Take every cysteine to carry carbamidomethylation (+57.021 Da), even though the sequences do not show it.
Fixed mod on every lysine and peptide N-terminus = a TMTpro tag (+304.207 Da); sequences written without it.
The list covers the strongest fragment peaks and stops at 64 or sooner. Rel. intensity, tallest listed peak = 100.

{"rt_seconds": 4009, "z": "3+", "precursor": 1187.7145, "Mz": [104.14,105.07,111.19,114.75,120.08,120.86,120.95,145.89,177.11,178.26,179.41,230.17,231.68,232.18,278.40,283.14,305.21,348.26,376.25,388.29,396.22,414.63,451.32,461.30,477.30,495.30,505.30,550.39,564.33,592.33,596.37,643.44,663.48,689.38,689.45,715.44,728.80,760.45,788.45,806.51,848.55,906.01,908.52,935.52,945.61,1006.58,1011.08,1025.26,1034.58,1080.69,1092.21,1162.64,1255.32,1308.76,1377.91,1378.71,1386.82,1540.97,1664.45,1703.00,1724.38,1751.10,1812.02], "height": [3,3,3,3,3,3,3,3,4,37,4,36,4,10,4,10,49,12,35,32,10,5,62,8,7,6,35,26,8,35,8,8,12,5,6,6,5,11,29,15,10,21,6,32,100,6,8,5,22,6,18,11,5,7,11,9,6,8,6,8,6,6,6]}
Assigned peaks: 451.32: y1; 550.39: y2; 663.48: y3; 848.55: y5; 945.61: y6; 1377.91: y7; 689.45: y7++; 1540.97: y8; 1751.10: y10; 1092.21: y11++; 376.25: b1; 505.30: b2; 592.33: b3; 689.38: b4; 788.45: b5; 935.52: b6; 1034.58: b7; 1162.64: b8; 1378.71: b10; 906.01: b11++; 1011.08: b13++; 1308.76: b15++; 348.26: a1; 477.30: a2; 564.33: a3; 760.45: a5; 283.14: internal PGQ; 396.22: internal PGQI; 495.30: internal PGQIV; 596.37: internal YK; 643.44: internal KPI; 715.44: internal KPGQ; 806.51: internal KPIY; 120.08: imm F; 305.21: tag ion
Potential peptides: {"AESPVFVQTDKPIYKPGQIVK": "99%"}
PTMs: only the fixed ones
Formula: C141[13C]28H274N30[15N]8O43
Mass error: +2.6 ppm
Intensity explained: 74%
Backbone bonds with an ion: 17 of 20
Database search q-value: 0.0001
Observed mass: 3560.122 Da
Stretches of unproven order: T9-D10, P12-I13, G17-Q18

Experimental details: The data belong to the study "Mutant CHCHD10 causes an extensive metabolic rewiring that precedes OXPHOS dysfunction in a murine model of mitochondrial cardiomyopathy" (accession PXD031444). The analysed material came from Mus musculus. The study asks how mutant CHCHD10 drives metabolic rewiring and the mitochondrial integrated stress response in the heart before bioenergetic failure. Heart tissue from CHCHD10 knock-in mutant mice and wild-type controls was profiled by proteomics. Enzyme used for proteolysis: trypsin. The instrument was Orbitrap Fusion Lumos, and the fragmentation method was HCD.